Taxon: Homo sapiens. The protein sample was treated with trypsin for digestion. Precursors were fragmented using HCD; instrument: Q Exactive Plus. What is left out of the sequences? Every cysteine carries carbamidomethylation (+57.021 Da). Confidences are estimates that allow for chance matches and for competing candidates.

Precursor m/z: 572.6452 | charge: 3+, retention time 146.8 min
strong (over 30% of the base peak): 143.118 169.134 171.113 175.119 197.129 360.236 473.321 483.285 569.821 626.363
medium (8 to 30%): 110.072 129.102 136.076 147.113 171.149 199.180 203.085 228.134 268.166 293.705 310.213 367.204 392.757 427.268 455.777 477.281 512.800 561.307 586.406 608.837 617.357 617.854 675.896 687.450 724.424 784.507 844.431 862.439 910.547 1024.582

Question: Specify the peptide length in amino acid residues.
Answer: It has 16 residues.

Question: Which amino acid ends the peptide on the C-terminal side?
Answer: Arginine [R].

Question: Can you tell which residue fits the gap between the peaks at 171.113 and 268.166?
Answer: The spacing comes out at 97.053. That corresponds to proline (P), residue mass 97.053.

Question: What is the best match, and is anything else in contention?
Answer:
- VAPVINNGS[Phospho]PTILGKR (prob. 0.99)

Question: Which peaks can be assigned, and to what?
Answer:
143.118  a2
169.134  int PV-CO
171.113  b2
175.119  y1
197.129  int PV
228.134  int IN
268.166  b3
293.705  y5++
310.213  int PVI
360.236  y3
392.757  y7++
427.268  y8-H3PO4++
455.777  y9-H3PO4++
473.321  y4
512.800  y10-H3PO4++
569.821  y11-H3PO4++
586.406  y5
626.363  y12-H3PO4++
675.896  y13-H3PO4++
687.450  y6
724.424  y14-H3PO4++
784.507  y7
910.547  y9-H3PO4
1024.582  y10-H3PO4

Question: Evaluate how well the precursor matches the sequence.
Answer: m/z (calc) = 572.6450; error = +0.4 ppm.

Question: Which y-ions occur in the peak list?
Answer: y1, y3, y4, y5, y6 and y7.

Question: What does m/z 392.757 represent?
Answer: You are looking at y7++ at m/z 392.757, which corresponds to the last 7 residues (PTILGKR), charge 2+.